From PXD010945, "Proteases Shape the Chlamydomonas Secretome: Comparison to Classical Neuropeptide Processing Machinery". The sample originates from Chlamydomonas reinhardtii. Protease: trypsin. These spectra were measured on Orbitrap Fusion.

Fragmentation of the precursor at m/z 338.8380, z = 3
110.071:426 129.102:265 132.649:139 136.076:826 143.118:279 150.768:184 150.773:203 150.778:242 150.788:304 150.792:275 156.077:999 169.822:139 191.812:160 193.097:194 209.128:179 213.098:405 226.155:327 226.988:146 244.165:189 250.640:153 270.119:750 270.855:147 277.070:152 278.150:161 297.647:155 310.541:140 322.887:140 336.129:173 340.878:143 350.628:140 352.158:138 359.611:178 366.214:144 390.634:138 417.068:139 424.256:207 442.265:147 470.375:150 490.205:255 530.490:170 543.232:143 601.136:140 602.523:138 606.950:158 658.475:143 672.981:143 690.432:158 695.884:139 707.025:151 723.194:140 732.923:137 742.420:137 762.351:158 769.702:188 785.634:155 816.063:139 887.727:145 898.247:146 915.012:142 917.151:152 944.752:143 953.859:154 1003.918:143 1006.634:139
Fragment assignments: 156.077 y1+ +H, 213.098 y2+ +G, 270.119 y3+ +G, 490.205 y5+ +GY, 226.155 b2+ +KP, 424.256 b4+ +PT, 209.128 b2-NH3+, 110.071 imm H, 136.076 imm Y
Best hit: KPPTTGYGGH 99%
Mods: none | Chemical formula: C45H67N13O14 | Precursor mass error: -0.9 ppm | Bonds covered: 6 of 9 | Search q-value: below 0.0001 | Protein: pyruvate decarboxylase (CHLRE_03g165700v5, A0A2K3DWR0) | Observed mass: 1013.492 Da | Residues the ladder does not order: K1-P2, P3-T4, G6-Y7